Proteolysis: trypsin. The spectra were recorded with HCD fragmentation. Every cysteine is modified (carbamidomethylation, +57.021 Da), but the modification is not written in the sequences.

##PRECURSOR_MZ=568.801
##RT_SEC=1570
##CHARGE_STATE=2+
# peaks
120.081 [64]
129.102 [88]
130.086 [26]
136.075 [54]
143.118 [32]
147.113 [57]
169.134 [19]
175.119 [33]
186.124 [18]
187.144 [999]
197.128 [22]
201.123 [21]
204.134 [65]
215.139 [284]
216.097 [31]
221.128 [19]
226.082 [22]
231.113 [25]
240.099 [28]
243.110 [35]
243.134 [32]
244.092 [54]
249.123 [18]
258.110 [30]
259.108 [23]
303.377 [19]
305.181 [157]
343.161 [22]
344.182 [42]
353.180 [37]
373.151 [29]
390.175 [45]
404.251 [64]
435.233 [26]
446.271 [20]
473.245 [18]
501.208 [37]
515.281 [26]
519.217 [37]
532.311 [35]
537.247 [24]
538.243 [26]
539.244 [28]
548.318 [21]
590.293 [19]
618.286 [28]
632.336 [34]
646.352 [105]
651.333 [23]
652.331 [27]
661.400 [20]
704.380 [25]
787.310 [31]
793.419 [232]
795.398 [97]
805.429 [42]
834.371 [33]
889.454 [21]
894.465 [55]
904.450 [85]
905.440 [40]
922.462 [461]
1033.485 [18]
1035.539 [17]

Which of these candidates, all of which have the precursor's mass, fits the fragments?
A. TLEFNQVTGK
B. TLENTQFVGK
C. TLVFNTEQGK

It's A: TLEFNQVTGK. Match counts for b and y ions: 11 for A, 7 for B and 5 for C.

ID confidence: 99%
Peak assignments: 120.08 imm(F), 129.10 y1-H2O+, 130.09 y1-NH3+, 147.11 y1+, 186.12 y2-H2O+, 187.14 a2+, 197.13 b2-H2O+, 201.12 VT internal, 204.13 y2+, 215.14 b2+, 243.11 NQ internal, 243.13 LE internal, 305.18 y3+, 344.18 b3+, 390.18 FNQ internal, 404.25 y4+, 515.28 y5-NH3+, 519.22 EFNQ internal, 532.31 y5+, 646.35 y6+, 793.42 y7+, 904.45 y8-H2O+, 905.44 y8-NH3+, 922.46 y8+, 1035.54 y9+